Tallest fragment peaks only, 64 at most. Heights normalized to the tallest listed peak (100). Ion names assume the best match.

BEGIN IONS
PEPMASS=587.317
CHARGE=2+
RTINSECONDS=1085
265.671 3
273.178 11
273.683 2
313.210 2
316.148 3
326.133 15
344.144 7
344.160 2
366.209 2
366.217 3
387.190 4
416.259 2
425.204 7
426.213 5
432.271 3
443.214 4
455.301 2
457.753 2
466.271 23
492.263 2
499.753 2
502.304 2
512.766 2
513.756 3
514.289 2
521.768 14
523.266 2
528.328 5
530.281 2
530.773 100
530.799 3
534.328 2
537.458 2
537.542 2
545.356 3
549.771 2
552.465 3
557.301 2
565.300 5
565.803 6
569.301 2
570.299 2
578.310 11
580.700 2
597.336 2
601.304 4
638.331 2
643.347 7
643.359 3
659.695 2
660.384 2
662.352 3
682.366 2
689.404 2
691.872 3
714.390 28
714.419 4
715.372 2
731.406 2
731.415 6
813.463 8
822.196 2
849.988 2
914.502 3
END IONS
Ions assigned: y4 545.356; y5 +D 660.384; y6 +A 731.415; y6++ 366.209; y8++ +TV 466.271; y9++ +E 530.799; b3 +(ac)-AET 344.144; b4 +V 443.214; b9++ 521.768; y4-NH3 528.328; y5-NH3 643.347; y6-NH3 714.390; y7-NH3 813.463; y8-NH3 914.502; y8-NH3++ 457.753; b3-H2O 326.133; b4-H2O 425.204; b9-H2O++ 512.766; a3 316.148; prec-H2O++ 578.310; RR internal 313.210; TVAD internal 387.190
Suggested sequence: (ac)-AETVADTRRL 99%
Modifications: acetylation on the N-terminus
Molecular formula: C48H84N16O18
Monoisotopic mass: 1172.6150 Da
Share of listed intensity explained: 43%
Source protein: Sorting nexin-3 (Snx3, O70492)
Location: 2-11
Species: Mus musculus
Order taken from the database: T7-R9

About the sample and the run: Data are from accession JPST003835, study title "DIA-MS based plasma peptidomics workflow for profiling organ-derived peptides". In terms of species, the sample is from Mus musculus. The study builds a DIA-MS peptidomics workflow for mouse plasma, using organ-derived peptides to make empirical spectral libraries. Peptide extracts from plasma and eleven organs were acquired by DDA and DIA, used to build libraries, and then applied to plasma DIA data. Sample details: material: kidney; extract: endogenous peptide extract. Enzyme field: none; sample not digested. Analysis was carried out on timsTOF HT.